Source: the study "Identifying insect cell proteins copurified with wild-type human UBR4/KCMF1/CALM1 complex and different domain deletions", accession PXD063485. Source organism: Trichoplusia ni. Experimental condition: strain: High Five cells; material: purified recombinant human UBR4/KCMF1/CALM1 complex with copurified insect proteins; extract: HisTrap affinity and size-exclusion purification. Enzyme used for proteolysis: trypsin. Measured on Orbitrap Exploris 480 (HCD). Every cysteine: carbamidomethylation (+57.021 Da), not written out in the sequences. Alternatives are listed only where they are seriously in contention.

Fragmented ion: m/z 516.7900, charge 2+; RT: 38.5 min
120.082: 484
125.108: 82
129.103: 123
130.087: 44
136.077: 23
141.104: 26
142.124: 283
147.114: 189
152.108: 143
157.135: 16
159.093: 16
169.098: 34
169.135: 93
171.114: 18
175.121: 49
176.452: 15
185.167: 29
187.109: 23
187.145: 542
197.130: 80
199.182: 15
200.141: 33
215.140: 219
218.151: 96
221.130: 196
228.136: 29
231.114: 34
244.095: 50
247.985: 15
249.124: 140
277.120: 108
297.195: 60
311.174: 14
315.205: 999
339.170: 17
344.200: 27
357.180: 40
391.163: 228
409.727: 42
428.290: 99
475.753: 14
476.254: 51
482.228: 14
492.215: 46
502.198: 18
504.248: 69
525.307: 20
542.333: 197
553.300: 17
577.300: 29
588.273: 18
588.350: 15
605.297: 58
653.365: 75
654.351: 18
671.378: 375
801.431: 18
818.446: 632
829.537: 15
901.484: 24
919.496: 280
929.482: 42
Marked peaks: {"y1": 147.114, "y2": 218.151, "y3": 315.205, "y4": 428.290, "y5": 542.333, "y6": 671.378, "y7": 818.446, "y7 2+": 409.727, "y8": 919.496, "b2": 215.140, "b5": 605.297, "y1-H2O": 129.103, "y1-NH3": 130.087, "y2-H2O": 200.141, "y3-H2O": 297.195, "y5-NH3": 525.307, "y6-H2O": 653.365, "y6-NH3": 654.351, "y8-H2O": 901.484, "b2-H2O": 197.130, "b3-H2O": 344.200, "b5-NH3": 588.273, "a2": 187.145, "a5": 577.300, "int PA-CO": 141.104, "int PA": 169.098, "int TF-CO": 221.130, "int NL": 228.136, "int TF-H2O": 231.114, "int EN": 244.095, "int TF": 249.124, "int FE": 277.120, "int ENL-H2O": 339.170, "int ENL": 357.180, "int FEN": 391.163, "int TFEN": 492.215, "int FENL": 504.248, "F immonium": 120.082}
Matches:
1) LTFENLPAK, probability 0.99
Modified residues: none | Monoisotopic mass: 1031.5651 Da | Backbone bonds with an ion: 8 of 8 | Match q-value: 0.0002 | Source protein: Trafficking protein particle complex subunit 13 (LOC113498428, A0A7E5W0R5)